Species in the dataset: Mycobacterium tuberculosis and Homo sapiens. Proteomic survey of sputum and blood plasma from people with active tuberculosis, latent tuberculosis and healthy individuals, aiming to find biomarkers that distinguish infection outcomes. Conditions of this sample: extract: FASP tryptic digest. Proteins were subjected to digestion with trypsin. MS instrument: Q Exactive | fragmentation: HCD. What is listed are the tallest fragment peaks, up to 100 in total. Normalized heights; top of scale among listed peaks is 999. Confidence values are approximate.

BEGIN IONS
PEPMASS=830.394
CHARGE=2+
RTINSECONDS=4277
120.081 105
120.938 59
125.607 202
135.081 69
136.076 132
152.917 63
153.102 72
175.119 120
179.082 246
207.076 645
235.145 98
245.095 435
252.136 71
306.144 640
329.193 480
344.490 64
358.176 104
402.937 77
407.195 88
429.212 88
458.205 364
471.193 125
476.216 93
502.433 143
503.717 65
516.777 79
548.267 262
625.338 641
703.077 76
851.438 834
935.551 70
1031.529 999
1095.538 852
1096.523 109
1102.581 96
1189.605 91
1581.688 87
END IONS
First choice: [Carbamyl]-YVTSAPM[Oxidation]PEPQAPGR [90%]
Intensity explained: 75% | Bonds covered: 8 of 14 | Residues whose order the peaks leave open: S4-A5, P6-M7, P8-E9, P10-A12, P13-G14
Fragment annotation: 1031.529 is y10-CH4SO, 1095.538 is y10, 851.438 is y8, 207.076 is b1, 625.338 is y6, 306.144 is b2, 329.193 is y3, 245.095 is int PM[Oxidation], 548.267 is y10 2+, 179.082 is a1, 136.076 is immonium Y, 471.193 is int PM[Oxidation]PE, 175.119 is y1, 476.216 is b4-H2O, 407.195 is b3